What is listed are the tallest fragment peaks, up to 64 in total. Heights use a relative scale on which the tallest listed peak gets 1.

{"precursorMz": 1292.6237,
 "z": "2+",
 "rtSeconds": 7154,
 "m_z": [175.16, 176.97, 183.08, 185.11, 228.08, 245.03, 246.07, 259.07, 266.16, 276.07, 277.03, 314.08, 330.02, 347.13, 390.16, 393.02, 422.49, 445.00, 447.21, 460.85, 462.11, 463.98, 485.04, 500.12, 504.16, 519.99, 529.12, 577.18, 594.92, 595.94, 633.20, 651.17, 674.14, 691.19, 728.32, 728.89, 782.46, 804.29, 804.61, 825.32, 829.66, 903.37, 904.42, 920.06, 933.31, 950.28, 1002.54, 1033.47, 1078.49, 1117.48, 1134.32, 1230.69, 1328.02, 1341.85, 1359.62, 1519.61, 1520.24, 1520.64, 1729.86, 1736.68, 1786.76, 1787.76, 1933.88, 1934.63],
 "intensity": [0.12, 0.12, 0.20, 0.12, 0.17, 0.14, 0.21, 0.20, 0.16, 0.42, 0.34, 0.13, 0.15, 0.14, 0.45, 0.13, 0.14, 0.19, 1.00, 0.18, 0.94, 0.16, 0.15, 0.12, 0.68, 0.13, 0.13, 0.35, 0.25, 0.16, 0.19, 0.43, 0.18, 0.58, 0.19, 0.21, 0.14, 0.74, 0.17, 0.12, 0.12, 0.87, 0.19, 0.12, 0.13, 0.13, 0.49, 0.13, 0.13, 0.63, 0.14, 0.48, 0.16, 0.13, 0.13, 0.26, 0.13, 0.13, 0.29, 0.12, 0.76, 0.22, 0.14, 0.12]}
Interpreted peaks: 175.16 is y1 +R; 276.07 is y2 +T; 462.11 is y4 +GE; 577.18 is y5 +D; 691.19 is y6 +N; 804.29 is y7 +L; 903.37 is y8 +V; 1002.54 is y9 +V; 1117.48 is y10 +D; 1230.69 is y11 +I; 1359.62 is y12 +E; 1519.61 is y13 +C[+57.0215]; 1729.86 is y15 +PI; 1786.76 is y16 +G; 1933.88 is y17 +F; 390.16 is b3 +[+42.0106]-SFL; 447.21 is b4 +G; 504.16 is b5 +G; 651.17 is b6 +F; 674.14 is y6-NH3; 633.20 is b6-H2O; 259.07 is b2-H2O or y2-NH3; 904.42 is y8+i; 1787.76 is y16+i
First choice: [+42.0106]-SFLGGFFGPIC[+57.0215]EIDVVLNDGETR
Match probability: 99%
Formula: C116H174N28O37S; Explained intensity: 64%; Backbone bonds with an ion: 18 of 22; Precursor neutral mass: 2583.233 Da; Residues whose order the peaks leave open: S1-L3, P9-I10, G20-E21

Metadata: Proteins were cut into peptides with trypsin. The spectra were recorded with HCD fragmentation. MS2 resolution: low (0.5 m/z tolerance).